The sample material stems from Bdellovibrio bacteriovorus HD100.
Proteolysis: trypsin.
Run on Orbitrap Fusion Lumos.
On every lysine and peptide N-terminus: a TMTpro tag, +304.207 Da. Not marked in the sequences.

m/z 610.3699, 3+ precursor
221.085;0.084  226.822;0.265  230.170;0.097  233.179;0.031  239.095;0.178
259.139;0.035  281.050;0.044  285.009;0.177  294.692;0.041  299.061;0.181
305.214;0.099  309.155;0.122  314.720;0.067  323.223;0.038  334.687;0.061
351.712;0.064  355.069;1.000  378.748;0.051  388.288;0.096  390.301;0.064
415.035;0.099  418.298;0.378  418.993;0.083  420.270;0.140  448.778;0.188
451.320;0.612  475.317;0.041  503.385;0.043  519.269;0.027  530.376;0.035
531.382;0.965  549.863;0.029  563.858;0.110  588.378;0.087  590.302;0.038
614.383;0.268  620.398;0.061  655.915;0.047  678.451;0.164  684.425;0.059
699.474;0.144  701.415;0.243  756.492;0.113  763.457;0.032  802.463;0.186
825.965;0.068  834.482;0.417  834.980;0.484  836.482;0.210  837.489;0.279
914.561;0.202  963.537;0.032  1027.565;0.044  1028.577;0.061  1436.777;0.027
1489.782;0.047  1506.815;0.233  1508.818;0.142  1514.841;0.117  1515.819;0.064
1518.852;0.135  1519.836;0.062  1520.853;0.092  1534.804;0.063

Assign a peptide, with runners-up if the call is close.
- LIPAGTGLTSYK, probability 99%

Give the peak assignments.
b(2): 531.38
y(1): 451.32
b(1): 418.30
y(2): 614.38
y(3): 701.42
b(7): 914.56
y(4): 802.46
b(4): 699.47
b(5): 756.49
tag ion: 305.21
a(1): 390.30
a(2): 503.39

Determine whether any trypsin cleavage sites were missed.
None.

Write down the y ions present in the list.
y1, y2, y3 and y4.

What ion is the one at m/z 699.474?
The m/z 699.474 peak is b(4), meaning the first 4 residues (LIPA), charge 1+.